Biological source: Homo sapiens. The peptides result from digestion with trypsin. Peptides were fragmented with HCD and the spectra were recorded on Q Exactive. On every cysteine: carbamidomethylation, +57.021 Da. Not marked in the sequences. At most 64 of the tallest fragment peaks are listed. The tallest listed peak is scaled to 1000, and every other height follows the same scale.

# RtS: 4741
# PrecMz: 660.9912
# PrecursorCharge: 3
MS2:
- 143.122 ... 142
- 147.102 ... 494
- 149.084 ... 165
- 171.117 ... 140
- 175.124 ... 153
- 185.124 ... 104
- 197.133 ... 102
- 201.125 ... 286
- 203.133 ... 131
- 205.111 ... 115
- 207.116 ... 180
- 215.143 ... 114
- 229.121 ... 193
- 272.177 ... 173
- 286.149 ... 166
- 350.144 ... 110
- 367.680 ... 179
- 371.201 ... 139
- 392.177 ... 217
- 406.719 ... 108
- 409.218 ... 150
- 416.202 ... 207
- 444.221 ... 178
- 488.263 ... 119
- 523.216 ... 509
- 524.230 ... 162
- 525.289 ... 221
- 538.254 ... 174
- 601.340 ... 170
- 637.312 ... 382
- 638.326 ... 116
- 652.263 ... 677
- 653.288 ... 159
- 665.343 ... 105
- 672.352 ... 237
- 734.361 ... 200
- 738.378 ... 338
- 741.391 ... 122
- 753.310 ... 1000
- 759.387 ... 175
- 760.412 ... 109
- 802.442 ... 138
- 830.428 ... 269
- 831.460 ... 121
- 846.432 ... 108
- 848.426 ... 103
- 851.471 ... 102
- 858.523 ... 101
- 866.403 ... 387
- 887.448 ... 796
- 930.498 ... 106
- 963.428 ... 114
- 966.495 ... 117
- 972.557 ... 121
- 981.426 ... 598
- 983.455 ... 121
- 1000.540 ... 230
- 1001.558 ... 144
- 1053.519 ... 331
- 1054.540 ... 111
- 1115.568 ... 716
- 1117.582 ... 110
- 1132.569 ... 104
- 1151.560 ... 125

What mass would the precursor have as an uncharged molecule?
Taking the proton mass 1.00728 off the m/z and then multiplying by 3 gives 1979.952 Da.

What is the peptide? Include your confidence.
#1 DRPGVFSAGLDLTEMCGR, probability 99%

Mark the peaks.
175.124 = y1, 392.177 = y3, 523.216 = y4, 652.263 = y5, 753.310 = y6, 866.403 = y7, 981.426 = y8, 525.289 = b5, 672.352 = b6, 759.387 = b7, 830.428 = b8, 887.448 = b9, 444.221 = b9 2+, 1000.540 = b10, 1115.568 = b11, 665.343 = b13 2+, 963.428 = y8-H2O, 741.391 = b7-H2O, 406.719 = b8-H2O 2+, 143.122 = internal GL-CO, 171.117 = internal GL, 201.125 = internal LD-CO, 215.143 = internal LT, 229.121 = internal LD

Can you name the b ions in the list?
b5, b6, b7, b8, b9, b10, b11 and b13.